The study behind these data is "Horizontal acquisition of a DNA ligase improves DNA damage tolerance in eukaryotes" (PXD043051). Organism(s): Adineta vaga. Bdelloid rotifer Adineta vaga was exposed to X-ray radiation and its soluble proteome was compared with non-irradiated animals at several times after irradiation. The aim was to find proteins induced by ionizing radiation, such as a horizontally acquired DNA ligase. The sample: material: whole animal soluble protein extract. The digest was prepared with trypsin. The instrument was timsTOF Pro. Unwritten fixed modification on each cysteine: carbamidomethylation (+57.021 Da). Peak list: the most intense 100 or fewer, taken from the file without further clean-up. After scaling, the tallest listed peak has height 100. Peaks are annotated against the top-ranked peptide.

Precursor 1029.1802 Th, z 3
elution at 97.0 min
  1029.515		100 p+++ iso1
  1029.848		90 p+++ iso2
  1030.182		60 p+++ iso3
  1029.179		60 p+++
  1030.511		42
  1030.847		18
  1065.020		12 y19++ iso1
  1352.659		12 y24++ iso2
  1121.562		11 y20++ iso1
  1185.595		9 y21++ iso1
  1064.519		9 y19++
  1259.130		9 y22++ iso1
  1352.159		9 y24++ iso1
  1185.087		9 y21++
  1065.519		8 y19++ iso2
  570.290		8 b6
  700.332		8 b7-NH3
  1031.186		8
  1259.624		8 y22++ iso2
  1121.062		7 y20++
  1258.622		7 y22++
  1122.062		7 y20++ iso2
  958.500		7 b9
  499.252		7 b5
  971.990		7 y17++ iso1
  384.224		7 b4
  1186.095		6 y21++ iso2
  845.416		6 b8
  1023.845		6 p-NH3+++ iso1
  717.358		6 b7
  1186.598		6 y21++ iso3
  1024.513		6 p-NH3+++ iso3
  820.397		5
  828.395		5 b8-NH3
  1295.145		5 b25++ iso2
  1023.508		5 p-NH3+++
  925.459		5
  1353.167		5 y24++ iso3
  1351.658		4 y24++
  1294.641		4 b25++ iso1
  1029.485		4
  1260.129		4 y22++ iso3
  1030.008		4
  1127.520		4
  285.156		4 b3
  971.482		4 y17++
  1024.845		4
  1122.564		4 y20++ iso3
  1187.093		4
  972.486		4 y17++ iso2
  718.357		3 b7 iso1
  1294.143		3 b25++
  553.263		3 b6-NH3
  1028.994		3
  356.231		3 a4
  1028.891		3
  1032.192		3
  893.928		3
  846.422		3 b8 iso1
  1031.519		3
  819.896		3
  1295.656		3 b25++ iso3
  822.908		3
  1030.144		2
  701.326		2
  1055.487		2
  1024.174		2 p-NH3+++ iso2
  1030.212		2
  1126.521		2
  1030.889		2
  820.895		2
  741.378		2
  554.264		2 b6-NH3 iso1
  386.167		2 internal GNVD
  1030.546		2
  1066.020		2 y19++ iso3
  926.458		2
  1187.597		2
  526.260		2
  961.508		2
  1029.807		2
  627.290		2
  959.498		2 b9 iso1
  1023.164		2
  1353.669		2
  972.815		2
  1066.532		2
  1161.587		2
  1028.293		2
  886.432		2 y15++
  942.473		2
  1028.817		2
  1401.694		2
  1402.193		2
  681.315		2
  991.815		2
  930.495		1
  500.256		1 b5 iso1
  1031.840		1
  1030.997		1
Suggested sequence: LGNVDAFQLADGLQYAFAHVGQLTGM[Oxidation]YR[Methyl], very low, 25%; LGNVDAFQLADGLQYAFAH[Oxidation]VGQLTGMYR[Methyl], very low, 5%; another sequence or form, medium, 70%
The site of the modification is ambiguous.